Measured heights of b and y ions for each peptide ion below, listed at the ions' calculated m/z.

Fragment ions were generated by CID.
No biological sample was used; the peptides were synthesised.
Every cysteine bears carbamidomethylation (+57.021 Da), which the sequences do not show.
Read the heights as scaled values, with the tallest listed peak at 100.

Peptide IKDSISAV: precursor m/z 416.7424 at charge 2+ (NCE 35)
118.086: 2 <y1>
189.123: 21 <y2>
242.186: 33 <b2>
276.155: 31 <y3>
322.684: 1 <b6++>
357.213: 3 <b3>
358.203: 23 <b7++>
389.239: 7 <y4>
444.245: 7 <b4>
476.271: 2 <y5>
557.329: 56 <b5>
591.298: 36 <y6>
644.361: 34 <b6>
715.398: 100 <b7>
719.393: 30 <y7>

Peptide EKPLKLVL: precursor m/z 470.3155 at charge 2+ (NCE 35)
231.170: 4 <y2>
258.145: 2 <b2>
341.747: 6 <y6++>
344.254: 1 <y3>
404.768: 13 <b7++>
405.794: 12 <y7++>
585.433: 2 <y5>
596.377: 2 <b5>
682.486: 100 <y6>
709.461: 2 <b6>
808.529: 5 <b7>

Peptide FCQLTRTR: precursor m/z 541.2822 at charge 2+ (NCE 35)
175.119: 8 <y1>
276.167: 7 <y2>
308.106: 9 <b2>
323.703: 3 <y5++>
387.733: 5 <y6++>
403.703: 5 <b6++>
432.268: 4 <y3>
436.165: 4 <b3>
454.226: 5 <b7++>
467.748: 9 <y7++>
533.315: 100 <y4>
549.249: 3 <b4>
646.399: 4 <y5>
774.458: 4 <y6>
806.398: 8 <b6>
907.445: 8 <b7>
934.489: 7 <y7>

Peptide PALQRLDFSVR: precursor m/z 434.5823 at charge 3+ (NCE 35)
169.097: 12 <b2>
175.119: 4 <y1>
254.648: 1 <y4++>
282.181: 3 <b3>
283.674: 3 <b5++>
340.216: 3 <b6++>
361.219: 4 <y3>
368.703: 1 <y6++>
397.730: 23 <b7++>
410.240: 2 <b4>
446.754: 6 <y7++>
471.264: 1 <b8++>
508.288: 18 <y4>
510.783: 22 <y8++>
514.780: 2 <b9++>
566.341: 3 <b5>
567.325: 100 <y9++>
602.844: 93 <y10++>
623.315: 5 <y5>
736.399: 2 <y6>